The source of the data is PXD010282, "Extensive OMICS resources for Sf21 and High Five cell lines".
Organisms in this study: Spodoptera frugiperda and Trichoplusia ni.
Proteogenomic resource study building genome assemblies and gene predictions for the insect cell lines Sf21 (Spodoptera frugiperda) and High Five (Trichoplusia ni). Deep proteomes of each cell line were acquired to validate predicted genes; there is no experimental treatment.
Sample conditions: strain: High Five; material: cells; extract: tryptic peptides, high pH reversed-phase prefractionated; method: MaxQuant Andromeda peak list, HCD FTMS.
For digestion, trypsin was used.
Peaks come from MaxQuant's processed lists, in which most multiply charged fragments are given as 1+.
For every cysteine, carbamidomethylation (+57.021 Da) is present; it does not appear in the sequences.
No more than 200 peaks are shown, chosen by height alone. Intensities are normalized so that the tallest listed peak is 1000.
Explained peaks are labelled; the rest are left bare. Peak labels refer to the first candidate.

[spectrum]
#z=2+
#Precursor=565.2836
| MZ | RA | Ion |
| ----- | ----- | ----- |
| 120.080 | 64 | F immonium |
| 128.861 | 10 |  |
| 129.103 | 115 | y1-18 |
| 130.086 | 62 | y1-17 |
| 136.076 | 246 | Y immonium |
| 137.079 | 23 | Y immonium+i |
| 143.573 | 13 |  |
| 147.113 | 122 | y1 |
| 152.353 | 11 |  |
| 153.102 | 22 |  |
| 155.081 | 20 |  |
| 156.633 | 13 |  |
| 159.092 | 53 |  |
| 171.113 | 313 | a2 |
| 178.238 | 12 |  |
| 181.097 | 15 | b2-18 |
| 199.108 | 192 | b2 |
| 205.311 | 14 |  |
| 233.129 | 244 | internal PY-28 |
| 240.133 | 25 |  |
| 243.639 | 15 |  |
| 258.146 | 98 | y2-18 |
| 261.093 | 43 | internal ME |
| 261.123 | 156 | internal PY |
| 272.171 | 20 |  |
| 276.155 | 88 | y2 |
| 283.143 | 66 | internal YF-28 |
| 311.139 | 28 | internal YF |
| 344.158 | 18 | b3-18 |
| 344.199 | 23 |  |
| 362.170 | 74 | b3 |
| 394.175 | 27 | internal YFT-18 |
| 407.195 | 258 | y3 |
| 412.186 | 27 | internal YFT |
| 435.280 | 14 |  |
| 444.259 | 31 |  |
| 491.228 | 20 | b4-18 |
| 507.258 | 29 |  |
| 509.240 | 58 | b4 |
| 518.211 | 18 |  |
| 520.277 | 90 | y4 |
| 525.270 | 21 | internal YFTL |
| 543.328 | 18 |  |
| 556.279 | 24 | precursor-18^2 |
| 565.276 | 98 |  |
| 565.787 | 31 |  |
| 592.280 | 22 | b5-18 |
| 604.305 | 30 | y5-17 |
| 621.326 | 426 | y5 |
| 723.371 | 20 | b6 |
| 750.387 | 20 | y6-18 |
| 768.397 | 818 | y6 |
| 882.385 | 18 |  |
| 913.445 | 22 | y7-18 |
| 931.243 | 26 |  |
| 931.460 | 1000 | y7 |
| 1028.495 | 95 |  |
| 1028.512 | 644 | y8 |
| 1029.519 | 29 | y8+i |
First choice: TPYFTLMEK
Estimated confidence: very high
Modified residues: none; Calculated mass: 1128.5525 Da; Protein match: Uncharacterized protein LOC113498285 (LOC113498285, A0A7E5W162); Position in protein: 914-922; Protein's organism: Trichoplusia ni